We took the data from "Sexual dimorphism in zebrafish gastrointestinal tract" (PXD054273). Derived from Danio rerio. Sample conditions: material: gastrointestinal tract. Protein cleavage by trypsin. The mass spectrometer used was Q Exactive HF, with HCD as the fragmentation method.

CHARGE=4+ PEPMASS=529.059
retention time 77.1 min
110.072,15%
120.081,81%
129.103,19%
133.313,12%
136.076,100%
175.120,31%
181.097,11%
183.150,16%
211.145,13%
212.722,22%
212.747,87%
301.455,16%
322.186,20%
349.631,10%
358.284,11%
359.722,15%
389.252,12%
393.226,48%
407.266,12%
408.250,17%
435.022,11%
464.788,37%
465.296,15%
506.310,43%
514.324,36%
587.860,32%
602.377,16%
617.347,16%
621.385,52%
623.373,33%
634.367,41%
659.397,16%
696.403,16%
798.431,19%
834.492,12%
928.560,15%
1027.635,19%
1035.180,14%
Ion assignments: 175.120 -> y1 +R, 322.186 -> y2 +F, 393.226 -> y3 +A, 506.310 -> y4 +L, 634.367 -> y5 +Q, 621.385 -> b5, 359.722 -> b6++ +P, 408.250 -> b7++ +P, 928.560 -> b8 +L, 464.788 -> b8++, 1027.635 -> b9 +V, 514.324 -> b9++, 587.860 -> b10++ +F, 623.373 -> b11++ +A, 617.347 -> y5-NH3, 183.150 -> internal LP-CO, 211.145 -> internal LP, 407.266 -> internal PPLV, 110.072 -> immonium H, 120.081 -> immonium F, 136.076 -> immonium Y
Proposed peptides:
1. IRHTLPPLVFAAYQLAFR, 0.99
Formula: C102H157N27O22 | Monoisotopic mass: 2112.1996 Da | Intensity explained: 68% | Backbone bonds with an ion: 12 of 17 | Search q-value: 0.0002 | Protein match: Vacuolar protein sorting-associated protein 35 (vps35, Q6ZM34) | Position in protein: 560-577 | Taxon: Danio rerio | Precursor neutral mass: 2112.207 Da | Order not shown by the fragments: I1-L5, A12-Y13